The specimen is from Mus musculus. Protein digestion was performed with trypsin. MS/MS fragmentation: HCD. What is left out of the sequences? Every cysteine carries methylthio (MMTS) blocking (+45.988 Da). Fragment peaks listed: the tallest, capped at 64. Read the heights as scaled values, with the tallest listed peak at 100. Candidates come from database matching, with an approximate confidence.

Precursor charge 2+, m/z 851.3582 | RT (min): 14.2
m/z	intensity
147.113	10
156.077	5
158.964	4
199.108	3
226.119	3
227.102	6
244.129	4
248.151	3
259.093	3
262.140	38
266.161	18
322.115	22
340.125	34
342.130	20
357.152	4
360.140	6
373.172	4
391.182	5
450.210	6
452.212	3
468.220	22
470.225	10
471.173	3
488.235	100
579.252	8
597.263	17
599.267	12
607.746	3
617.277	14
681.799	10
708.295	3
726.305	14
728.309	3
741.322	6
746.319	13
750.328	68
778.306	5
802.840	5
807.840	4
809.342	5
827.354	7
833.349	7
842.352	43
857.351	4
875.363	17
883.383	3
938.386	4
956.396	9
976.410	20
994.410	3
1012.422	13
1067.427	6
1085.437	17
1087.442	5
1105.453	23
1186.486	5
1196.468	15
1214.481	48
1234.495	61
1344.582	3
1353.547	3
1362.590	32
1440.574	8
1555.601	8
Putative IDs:
1) SDHKEETEEEPEDK	0.99
Mods: none
Chemical formula: C68H104N18O33
Theoretical neutral mass: 1700.7013 Da
Share of listed intensity explained: 94%
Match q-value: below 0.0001
Protein: Nuclear receptor corepressor 2 (Ncor2, Q9WU42)
Protein positions: 863-876
Measured neutral mass: 1700.702 Da
Residues whose order the peaks leave open: none
Annotated peaks:
  147.113 y1
  199.108 internal-EP-CO
  227.102 internal-EP
  244.129 y2-H2O
  259.093 internal-EE
  262.140 y2
  266.161 internal-HK
  322.115 b3-H2O
  340.125 b3
  342.130 internal-PED
  360.140 internal-EET
  373.172 y3-H2O
  391.182 y3
  450.210 b4-H2O
  468.220 b4
  470.225 y4-H2O
  471.173 internal-EPED
  488.235 y4
  579.252 b5-H2O
  597.263 b5
  599.267 y5-H2O
  607.746 b10++
  617.277 y5
  681.799 y11++
  708.295 b6-H2O
  726.305 b6
  728.309 y6-H2O
  741.322 y12-H2O++
  746.319 y6
  750.328 y12++
  778.306 b13++
  807.840 y13++
  809.342 b7-H2O
  827.354 b7
  842.352 prec-H2O++
  857.351 y7-H2O
  875.363 y7
  938.386 b8-H2O
  956.396 b8
  976.410 y8
  1067.427 b9-H2O
  1085.437 b9
  1087.442 y9-H2O
  1105.453 y9
  1186.486 a10
  1196.468 b10-H2O
  1214.481 b10
  1234.495 y10
  1344.582 y11-H2O
  1362.590 y11
  1440.574 b12
  1555.601 b13